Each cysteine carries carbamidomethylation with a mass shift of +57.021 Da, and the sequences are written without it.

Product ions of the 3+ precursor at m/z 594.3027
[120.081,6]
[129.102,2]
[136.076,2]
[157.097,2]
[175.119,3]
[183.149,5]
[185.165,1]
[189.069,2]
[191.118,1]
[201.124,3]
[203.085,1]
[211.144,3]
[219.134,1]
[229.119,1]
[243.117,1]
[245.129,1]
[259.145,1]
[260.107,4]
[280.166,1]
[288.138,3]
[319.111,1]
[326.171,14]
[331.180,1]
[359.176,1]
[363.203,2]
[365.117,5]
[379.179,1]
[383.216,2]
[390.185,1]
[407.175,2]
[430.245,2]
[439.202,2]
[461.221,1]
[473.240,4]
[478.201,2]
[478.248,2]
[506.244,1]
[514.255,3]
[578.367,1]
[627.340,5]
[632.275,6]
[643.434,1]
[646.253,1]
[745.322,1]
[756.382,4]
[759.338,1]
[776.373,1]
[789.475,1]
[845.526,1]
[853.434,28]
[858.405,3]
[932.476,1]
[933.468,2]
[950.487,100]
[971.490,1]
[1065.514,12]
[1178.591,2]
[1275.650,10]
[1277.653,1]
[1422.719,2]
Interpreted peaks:
y1+	175.119
y3+	383.216
y4+	514.255
y5+	627.340
y6+	756.382
y7+	853.434
y8+	950.487
y9+	1065.514
y10+	1178.591
y11+	1275.650
y12+	1422.719
b2+	157.097
b3+	288.138
b4+	359.176
b5+	506.244
y8-H2O+	932.476
y8-NH3+	933.468
a2+	129.102
a4+	331.180
a5+	478.248
int PL-CO	183.149
int GM	189.069
int LD-CO	201.124
int MA	203.085
int PL	211.144
int LD	229.119
int FP	245.129
int GMA	260.107
int PLD	326.171
int GMAF	407.175
int FPLD	473.240
F immonium	120.081
Match: VGMAFPLDPPELMAHR (confidence 99%)
Modifications: none | Molecular formula: C80H125N21O21S2 | Backbone bonds with an ion: 13 of 15 | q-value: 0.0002 | Precursor neutral mass: 1779.886 Da | Peptide ends: one end was not made by the enzyme | Order not shown by the fragments: V1-G2, A14-H15

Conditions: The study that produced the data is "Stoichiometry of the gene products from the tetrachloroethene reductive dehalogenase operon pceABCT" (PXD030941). Digestion enzyme: trypsin. Run on Orbitrap Exploris 480.